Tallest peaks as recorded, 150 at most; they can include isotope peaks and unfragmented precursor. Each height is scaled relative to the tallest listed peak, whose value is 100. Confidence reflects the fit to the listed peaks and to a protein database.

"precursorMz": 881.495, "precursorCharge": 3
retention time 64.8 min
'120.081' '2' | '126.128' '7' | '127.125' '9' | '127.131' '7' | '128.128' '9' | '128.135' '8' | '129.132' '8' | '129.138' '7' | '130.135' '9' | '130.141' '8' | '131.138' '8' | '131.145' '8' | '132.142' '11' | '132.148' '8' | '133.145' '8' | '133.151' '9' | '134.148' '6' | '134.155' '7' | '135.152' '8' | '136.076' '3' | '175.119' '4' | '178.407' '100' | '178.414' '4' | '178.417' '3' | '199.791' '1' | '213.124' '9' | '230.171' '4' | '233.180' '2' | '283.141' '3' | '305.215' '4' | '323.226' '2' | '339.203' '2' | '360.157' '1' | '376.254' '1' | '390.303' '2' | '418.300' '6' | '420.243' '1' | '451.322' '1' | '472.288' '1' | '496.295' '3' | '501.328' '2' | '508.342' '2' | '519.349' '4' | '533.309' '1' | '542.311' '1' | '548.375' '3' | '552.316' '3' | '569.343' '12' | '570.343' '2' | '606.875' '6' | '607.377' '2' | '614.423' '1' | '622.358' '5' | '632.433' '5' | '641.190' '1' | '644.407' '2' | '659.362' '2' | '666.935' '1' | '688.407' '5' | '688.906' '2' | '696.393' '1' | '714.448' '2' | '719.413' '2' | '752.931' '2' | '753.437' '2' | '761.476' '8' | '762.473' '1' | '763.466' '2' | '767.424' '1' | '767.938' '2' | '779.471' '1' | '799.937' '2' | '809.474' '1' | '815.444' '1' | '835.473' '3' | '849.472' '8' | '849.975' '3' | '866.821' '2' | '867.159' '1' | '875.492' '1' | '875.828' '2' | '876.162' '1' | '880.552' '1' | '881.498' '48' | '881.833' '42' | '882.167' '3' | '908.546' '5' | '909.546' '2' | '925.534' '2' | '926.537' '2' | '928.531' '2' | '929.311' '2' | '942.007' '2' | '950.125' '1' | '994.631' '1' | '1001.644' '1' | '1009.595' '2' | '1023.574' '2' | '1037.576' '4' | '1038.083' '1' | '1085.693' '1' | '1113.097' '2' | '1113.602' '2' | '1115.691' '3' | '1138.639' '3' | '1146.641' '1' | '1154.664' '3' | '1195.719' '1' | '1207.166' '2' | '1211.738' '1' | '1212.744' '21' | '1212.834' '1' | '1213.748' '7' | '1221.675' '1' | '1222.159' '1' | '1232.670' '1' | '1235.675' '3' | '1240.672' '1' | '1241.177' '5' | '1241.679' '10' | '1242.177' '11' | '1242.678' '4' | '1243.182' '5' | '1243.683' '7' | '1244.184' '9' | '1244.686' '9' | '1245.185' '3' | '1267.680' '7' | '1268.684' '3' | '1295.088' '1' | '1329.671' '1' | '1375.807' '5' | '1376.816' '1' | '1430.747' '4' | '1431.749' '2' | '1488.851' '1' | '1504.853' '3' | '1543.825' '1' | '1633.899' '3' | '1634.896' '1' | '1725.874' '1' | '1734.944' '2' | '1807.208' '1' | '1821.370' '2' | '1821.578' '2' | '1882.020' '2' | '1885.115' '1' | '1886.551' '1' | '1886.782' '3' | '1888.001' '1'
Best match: [TMTpro]-LTIEFTEEYPNK[TMTpro]PPTVR - 0.99
Backbone bonds with an ion: 14 of 16
Neutral mass: 2641.463 Da
Interpreted peaks: 120.081 is imm F; 126.128 is reporter; 127.125 is reporter; 127.131 is reporter; 128.128 is reporter; 128.135 is reporter; 129.132 is reporter; 129.138 is reporter; 130.135 is reporter; 130.141 is reporter; 131.138 is reporter; 131.145 is reporter; 132.142 is reporter; 132.148 is reporter; 133.145 is reporter; 133.151 is reporter; 134.148 is reporter; 134.155 is reporter; 135.152 is reporter; 136.076 is imm Y; 175.119 is y1+; 305.215 is intact tag; 390.303 is a1+; 418.300 is b1+; 472.288 is y4+; 501.328 is y6++; 519.349 is b2+; 552.316 is y5-NH3+; 569.343 is y5+; 570.343 is y5+ isotope; 606.875 is y8++; 607.377 is y8++ isotope; 614.423 is b3-H2O+; 632.433 is b3+; 644.407 is PNK[TMTpro] internal; 688.407 is y9++; 688.906 is y9++ isotope; 752.931 is y10++; 753.437 is y10++ isotope; 761.476 is b4+; 762.473 is b4+ isotope; 875.492 is precursor-H2O+++; 875.828 is precursor-NH3+++; 876.162 is precursor-NH3+++ isotope; 880.552 is a5+; 881.498 is precursor+++; 881.833 is precursor+++ isotope; 882.167 is precursor+++ 2nd isotope; 908.546 is b5+; 909.546 is b5+ isotope; 1001.644 is y6+; 1009.595 is b6+; 1037.576 is b12++; 1038.083 is b12++ isotope; 1113.097 is y16++; 1113.602 is y16++ isotope; 1115.691 is y7+; 1138.639 is b7+; 1195.719 is y8-NH3+; 1212.744 is y8+; 1213.748 is y8+ isotope; 1267.680 is b8+; 1268.684 is b8+ isotope; 1375.807 is y9+; 1376.816 is y9+ isotope; 1430.747 is b9+; 1431.749 is b9+ isotope; 1504.853 is y10+; 1633.899 is y11+; 1634.896 is y11+ isotope; 1734.944 is y12+; 1882.020 is y13+

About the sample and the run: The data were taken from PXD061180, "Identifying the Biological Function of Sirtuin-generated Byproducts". Sample: Homo sapiens. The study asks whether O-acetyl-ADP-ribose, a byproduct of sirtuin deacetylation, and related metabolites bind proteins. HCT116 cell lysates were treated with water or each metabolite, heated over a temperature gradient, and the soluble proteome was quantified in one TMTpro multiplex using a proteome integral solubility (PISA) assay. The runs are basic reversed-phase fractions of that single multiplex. Recorded for this sample: strain: HCT116; material: cell lysate; extract: soluble fraction after 48-58 °C heat gradient; multiplexed treatments: water control, O-acetyl-ADP-ribose, ADP-ribose, nicotinamide, NAD, AMP (1 mM each). Peptides were produced with trypsin as the protease. These are HCD spectra acquired on Orbitrap Fusion Lumos.